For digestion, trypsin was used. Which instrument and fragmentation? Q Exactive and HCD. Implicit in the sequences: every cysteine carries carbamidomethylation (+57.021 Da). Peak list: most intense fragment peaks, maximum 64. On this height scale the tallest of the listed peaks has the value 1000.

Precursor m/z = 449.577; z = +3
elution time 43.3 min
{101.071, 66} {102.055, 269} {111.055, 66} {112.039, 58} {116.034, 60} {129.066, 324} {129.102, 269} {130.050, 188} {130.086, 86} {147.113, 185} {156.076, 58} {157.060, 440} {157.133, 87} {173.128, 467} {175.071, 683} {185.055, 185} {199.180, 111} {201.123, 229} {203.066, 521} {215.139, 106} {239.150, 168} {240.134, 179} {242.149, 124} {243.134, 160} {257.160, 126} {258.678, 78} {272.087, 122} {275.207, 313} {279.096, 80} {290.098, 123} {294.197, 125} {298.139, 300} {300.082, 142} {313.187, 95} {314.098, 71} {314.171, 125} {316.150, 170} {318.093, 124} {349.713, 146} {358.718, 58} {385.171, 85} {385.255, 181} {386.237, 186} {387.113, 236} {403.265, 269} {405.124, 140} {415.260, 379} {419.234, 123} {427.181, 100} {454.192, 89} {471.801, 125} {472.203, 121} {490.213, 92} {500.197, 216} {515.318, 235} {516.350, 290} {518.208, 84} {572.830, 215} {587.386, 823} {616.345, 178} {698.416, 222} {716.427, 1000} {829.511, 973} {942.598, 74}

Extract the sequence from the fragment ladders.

Precursor record: m/z 449.577 | charge 3+ | neutral mass 1345.709 Da.

Beginning at water plus a proton (19.018), read the y ions from the C-terminus:
y1 147.113: +128.095 = K
y2 275.207: +128.094 = K
y3 403.265: +128.058 = Q
y4 516.350: +113.085 = L/I
y5 587.386: +71.036 = A
y6 716.427: +129.041 = E
y7 829.511: +113.084 = L/I
y8 942.598: +113.087 = L/I
Gap from the last y ion to MH+: 404.12 = an unresolved gap

b ladder from the N-terminus, baseline proton = 1.007:
b2 203.066: +202.059 = a gap that may be A + M, or D + S (this step gives no order)
b3 318.093: +115.027 = D
b4 405.124: +87.031 = S
b5 518.208: +113.084 = L/I

Reading, N- to C-terminus: [202.059]DSLLEALQKK (unresolved stretches are given as masses). L is written for L/I.

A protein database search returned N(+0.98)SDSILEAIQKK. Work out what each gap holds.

The gap of 202.059 is N(+0.98)S, calculated 202.059.
Total: 1345.709 Da calculated, 1345.709 Da from the precursor.

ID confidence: 0.99
What each peak is: 101.071 [Imm-Q], 102.055 [Imm-E], 129.102 [y1-H2O], 130.086 [y1-NH3], 147.113 [y1], 173.128 [SI-CO internal], 175.071 [a2], 185.055 [b2-H2O], 201.123 [SI internal], 203.066 [b2], 215.139 [LE-CO internal], 242.149 [IQ internal], 243.134 [LE internal], 257.160 [QK internal], 258.678 [y4++], 275.207 [y2], 290.098 [a3], 294.197 [y5++], 298.139 [DSI-H2O internal], 300.082 [b3-H2O], 313.187 [AIQ internal], 314.171 [LEA internal], 316.150 [DSI internal], 318.093 [b3], 349.713 [y6-H2O++], 358.718 [y6++], 385.255 [y3-H2O], 386.237 [y3-NH3], 387.113 [b4-H2O], 403.265 [y3], 405.124 [b4], 415.260 [y7++], 471.801 [y8++], 490.213 [a5], 500.197 [b5-H2O], 515.318 [y9++], 516.350 [y4], 518.208 [b5], 572.830 [y10++], 587.386 [y5], 616.345 [y11++], 698.416 [y6-H2O], 716.427 [y6], 829.511 [y7], 942.598 [y8]